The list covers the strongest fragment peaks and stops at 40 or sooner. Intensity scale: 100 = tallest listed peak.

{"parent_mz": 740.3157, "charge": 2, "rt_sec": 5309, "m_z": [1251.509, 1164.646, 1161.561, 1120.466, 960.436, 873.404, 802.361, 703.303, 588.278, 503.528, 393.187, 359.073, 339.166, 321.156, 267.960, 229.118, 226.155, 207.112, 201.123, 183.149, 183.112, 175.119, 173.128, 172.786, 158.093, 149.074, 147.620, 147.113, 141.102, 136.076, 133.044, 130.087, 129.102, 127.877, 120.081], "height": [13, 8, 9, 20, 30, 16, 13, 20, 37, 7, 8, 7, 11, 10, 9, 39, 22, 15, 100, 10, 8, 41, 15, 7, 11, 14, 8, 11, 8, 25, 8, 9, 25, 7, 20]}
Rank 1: DIMC[Carbamidomethyl]SAVDSYYR, 0.99
PTMs: carbamidomethylation on C4 | Calculated monoisotopic mass: 1478.6170 Da | Precursor error: -0.1 ppm | Explained intensity: 60% | Bonds covered: 8 of 11 | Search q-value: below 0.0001 | Precursor neutral mass: 1478.617 Da | Residues whose order the peaks leave open: D1-I2, S9-Y11
Fragment ions: 175.119 -> y1, 588.278 -> y4, 703.303 -> y5, 802.361 -> y6, 873.404 -> y7, 960.436 -> y8, 1120.466 -> y9, 1251.509 -> y10, 229.118 -> b2, 158.093 -> y1-17, 321.156 -> y2-17, 201.123 -> a2, 136.076 -> Y immonium

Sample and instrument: The study's record names Candida albicans and Proteus mirabilis HI4320. Sample conditions: strain: HI4320; medium: KBM cell culture medium; treatment: none (unconditioned medium); time: 5 h. The digesting enzyme was trypsin. These spectra were measured on Q Exactive HF.